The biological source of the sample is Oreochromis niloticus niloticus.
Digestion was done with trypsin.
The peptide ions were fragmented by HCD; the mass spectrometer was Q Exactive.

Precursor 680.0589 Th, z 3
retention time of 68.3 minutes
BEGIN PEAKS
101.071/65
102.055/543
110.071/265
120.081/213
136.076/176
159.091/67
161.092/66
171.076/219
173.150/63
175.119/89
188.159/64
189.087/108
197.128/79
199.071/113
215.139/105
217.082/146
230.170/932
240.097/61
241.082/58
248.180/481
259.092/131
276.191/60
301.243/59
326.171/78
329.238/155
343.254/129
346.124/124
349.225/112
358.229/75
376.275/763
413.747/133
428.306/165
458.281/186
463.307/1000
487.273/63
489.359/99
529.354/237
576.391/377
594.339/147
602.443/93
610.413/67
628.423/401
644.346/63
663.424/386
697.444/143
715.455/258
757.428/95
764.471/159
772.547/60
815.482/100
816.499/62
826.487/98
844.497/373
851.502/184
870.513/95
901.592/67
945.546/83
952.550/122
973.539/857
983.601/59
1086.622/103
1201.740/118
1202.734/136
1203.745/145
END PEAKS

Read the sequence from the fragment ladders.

The neutral mass calculated from the precursor m/z 680.0589 and charge 3+ is 2037.155 Da.

The y series goes from the C-terminus, and its starting value is water plus a proton (19.018):
y1 376.275: +357.257 = K(+229.16)
y2 463.307: +87.032 = S
y3 576.391: +113.084 = L/I
y4 663.424: +87.033 = S
y5 764.471: +101.047 = T
y6 851.502: +87.031 = S
y7 952.550: +101.048 = T
What is left from the last y ion to MH+: 1085.61 = a gap, not read here

b ladder (N-terminus first), start = proton (1.007):
b1 329.238: +328.231 = V with the terminal +229.16
b2 428.306: +99.068 = V
b3 529.354: +101.048 = T
b4 628.423: +99.069 = V
b5 715.455: +87.032 = S
b6 844.497: +129.042 = E
b7 973.539: +129.042 = E
b8 1086.622: +113.083 = L/I

(tmt)-VVTVSEELTSTSLSK(tmt) is the matched peptide, and its calculated mass is 2037.161 Da. Note that the steps do not separate L from I.

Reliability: 99%
Fragment annotation: 102.055 [immonium E]; 161.092 [internal-TS-CO]; 171.076 [internal-TS-H2O]; 189.087 [internal-TS]; 197.128 [internal-LT-H2O]; 199.071 [internal-SE-H2O]; 215.139 [internal-LT]; 217.082 [internal-SE]; 230.170 [cleaved tag]; 241.082 [internal-EE-H2O]; 259.092 [internal-EE]; 301.243 [a1]; 329.238 [b1]; 346.124 [internal-SEE]; 376.275 [y1]; 428.306 [b2]; 463.307 [y2]; 529.354 [b3]; 576.391 [y3]; 610.413 [b4-H2O]; 628.423 [b4]; 663.424 [y4]; 697.444 [b5-H2O]; 715.455 [b5]; 764.471 [y5]; 816.499 [a6]; 826.487 [b6-H2O]; 844.497 [b6]; 851.502 [y6]; 945.546 [a7]; 952.550 [y7]; 973.539 [b7]; 1086.622 [b8]
Likely interfering peptide: (tmt)-LDEGILLK(tmt) (2+), giving 458.281 [b2]; 489.359 [y2]; 602.443 [y3]; 644.346 [b4]; 757.428 [b5]; 772.547 [y5]; 870.513 [b6]; 901.592 [y6]; 983.601 [b7]